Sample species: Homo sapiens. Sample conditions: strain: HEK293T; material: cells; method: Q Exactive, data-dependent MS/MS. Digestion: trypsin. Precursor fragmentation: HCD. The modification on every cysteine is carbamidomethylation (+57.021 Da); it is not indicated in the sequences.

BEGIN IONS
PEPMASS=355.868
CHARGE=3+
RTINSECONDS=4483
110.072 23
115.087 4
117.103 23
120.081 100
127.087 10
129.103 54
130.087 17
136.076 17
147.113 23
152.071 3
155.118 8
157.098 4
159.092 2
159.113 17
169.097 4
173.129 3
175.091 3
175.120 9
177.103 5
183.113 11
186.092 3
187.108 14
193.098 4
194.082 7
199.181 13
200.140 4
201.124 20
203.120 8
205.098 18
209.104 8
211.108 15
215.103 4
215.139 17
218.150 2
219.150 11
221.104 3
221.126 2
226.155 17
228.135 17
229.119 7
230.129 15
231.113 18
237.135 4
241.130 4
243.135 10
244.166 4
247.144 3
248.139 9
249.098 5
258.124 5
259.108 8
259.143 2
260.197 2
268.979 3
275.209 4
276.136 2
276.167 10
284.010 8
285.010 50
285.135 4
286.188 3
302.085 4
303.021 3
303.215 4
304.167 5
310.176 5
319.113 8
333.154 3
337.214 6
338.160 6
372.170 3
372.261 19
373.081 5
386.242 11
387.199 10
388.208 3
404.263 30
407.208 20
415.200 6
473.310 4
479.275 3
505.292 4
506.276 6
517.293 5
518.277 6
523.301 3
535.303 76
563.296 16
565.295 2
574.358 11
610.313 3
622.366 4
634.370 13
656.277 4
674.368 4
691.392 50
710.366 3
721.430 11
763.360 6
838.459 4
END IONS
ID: VQFGVMTRK, probability 0.99
Modified residues: none; Calculated monoisotopic mass: 1064.5801 Da; Explained intensity: 40%; Taxon: Homo sapiens; Precursor neutral mass: 1064.582 Da
What each peak is:
y1	147.113
y2	303.215
y3	404.263
y4	535.303
y5	634.370
y6	691.392
y7	838.459
b2	228.135
y1-18	129.103
y1-17	130.087
y2-17	286.188
y4-18	517.293
y4-17	518.277
y6-17	674.368
b2-17	211.108
b4-17	415.200
a2	200.140
FGV internal	304.167
QFG internal	333.154
imm(F)	120.081